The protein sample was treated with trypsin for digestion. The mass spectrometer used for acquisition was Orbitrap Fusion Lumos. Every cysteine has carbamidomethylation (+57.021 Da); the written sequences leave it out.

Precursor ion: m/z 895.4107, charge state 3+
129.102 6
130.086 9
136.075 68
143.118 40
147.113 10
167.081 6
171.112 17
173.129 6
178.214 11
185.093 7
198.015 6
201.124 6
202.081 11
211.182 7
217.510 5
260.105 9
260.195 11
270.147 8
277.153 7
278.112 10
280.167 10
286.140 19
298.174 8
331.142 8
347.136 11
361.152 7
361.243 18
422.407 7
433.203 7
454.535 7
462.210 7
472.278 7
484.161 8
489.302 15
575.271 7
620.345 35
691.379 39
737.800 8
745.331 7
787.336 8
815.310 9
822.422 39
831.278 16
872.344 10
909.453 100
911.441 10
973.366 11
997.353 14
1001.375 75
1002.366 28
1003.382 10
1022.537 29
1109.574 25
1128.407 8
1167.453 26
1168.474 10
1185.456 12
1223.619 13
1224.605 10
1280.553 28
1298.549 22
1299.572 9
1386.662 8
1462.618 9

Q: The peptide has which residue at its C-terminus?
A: K, lysine.

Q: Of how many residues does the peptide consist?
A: Residues: 24.

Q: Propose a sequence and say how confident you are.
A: {"AVDMTCHGEPSLYNSLSMAMQTLK": 0.99}

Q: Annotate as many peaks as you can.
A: 129.10 (y1-H2O), 130.09 (y1-NH3), 136.08 (Imm-Y), 143.12 (a2), 147.11 (y1), 167.08 (internal-PS-H2O), 171.11 (b2), 173.13 (internal-SL-CO), 185.09 (internal-PS), 201.12 (internal-SL), 202.08 (internal-NS), 260.11 (internal-MQ), 260.20 (y2), 277.15 (internal-LY), 278.11 (internal-YN), 280.17 (internal-PSL-H2O), 286.14 (b3), 298.17 (internal-PSL), 331.14 (internal-AMQ), 361.15 (internal-MQT), 361.24 (y3), 472.28 (y4-NH3), 484.16 (internal-CHGE), 489.30 (y4), 620.35 (y5), 691.38 (y6), 815.31 (b7), 822.42 (y7), 872.34 (b8), 909.45 (y8), 1001.38 (b9), 1022.54 (y9), 1109.57 (y10), 1167.45 (b11-H2O), 1185.46 (b11), 1223.62 (y11), 1280.55 (b12-H2O), 1298.55 (b12), 1386.66 (y12)

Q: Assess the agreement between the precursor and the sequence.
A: The mass error is -0.4 ppm, as the calculated m/z is 895.4111.

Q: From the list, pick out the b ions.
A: b2, b3, b7, b8, b9, b11 and b12.